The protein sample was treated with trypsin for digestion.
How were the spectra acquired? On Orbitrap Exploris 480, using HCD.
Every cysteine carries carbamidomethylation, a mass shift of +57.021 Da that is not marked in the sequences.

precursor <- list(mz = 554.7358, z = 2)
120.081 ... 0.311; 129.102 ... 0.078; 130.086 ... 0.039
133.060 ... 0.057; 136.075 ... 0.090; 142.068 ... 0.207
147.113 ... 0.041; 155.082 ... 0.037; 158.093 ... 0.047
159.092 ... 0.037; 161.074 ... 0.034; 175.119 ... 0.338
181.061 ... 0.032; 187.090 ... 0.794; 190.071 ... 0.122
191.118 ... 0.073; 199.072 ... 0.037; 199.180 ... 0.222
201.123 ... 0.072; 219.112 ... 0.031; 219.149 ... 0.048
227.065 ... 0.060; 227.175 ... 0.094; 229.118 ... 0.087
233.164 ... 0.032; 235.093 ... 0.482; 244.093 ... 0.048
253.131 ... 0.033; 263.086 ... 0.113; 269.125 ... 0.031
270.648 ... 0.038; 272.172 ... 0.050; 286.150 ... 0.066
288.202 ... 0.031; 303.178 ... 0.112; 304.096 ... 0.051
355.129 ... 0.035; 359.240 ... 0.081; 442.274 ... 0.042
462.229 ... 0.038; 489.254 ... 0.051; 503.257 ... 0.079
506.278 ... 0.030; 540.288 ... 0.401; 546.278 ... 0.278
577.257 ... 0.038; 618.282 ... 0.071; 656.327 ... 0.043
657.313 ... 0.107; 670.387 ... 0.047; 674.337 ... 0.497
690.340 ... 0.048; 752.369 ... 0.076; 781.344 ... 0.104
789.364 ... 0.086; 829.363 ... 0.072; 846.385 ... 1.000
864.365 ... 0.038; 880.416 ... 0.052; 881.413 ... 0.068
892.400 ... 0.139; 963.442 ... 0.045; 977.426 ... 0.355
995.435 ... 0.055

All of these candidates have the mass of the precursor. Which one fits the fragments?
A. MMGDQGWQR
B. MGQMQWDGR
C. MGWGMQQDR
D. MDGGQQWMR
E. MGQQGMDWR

Chosen: A (MMGDQGWQR).

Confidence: 99%
Peak labels: y1-NH3 = 158.093; Imm-W = 159.092; y1 = 175.119; a2 = 235.093; int(DQ) = 244.093; b2 = 263.086; y2-NH3 = 286.150; y2 = 303.178; int(MGD) = 304.096; y3 = 489.254; y4 = 546.278; y5-NH3 = 657.313; y5 = 674.337; y6 = 789.364; y7-NH3 = 829.363; y7 = 846.385; y8 = 977.426